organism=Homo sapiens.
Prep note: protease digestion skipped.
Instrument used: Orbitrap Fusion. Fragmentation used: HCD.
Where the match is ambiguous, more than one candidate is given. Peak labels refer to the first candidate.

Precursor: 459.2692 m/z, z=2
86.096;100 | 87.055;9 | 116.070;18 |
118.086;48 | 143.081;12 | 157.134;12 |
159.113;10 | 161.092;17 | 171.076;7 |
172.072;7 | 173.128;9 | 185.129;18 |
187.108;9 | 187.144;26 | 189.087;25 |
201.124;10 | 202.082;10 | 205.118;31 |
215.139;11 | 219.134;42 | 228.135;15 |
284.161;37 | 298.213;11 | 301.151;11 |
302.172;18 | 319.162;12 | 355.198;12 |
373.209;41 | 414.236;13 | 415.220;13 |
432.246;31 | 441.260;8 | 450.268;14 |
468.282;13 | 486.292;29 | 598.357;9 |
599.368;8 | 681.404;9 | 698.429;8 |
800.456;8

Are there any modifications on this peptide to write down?
None.

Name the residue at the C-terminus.
Valine (V)

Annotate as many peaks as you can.
y1 +V = 118.086, y2 +S = 205.118, y3 +N = 319.162, y4 +L = 432.246, b2 +ST = 189.087, b3 +I = 302.172, b4 +A = 373.209, b5 +I = 486.292, b8 +LNS = 800.456, y2-H2O = 187.108, y3-H2O = 301.151, y4-H2O = 414.236, y4-NH3 = 415.220, y6-H2O = 598.357, b2-H2O = 171.076, b3-H2O = 284.161, b4-H2O = 355.198, b5-H2O = 468.282, a2 = 161.092, precursor-H2O++ = 450.268, internal-IA-CO = 157.134, internal-IA = 185.129, internal-TI-CO = 187.144, internal-NS = 202.082, internal-TI = 215.139, internal-LN = 228.135, internal-IAI = 298.213, Imm-L/I = 86.096, Imm-N = 87.055

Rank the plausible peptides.
STIAILNSV, high, 99%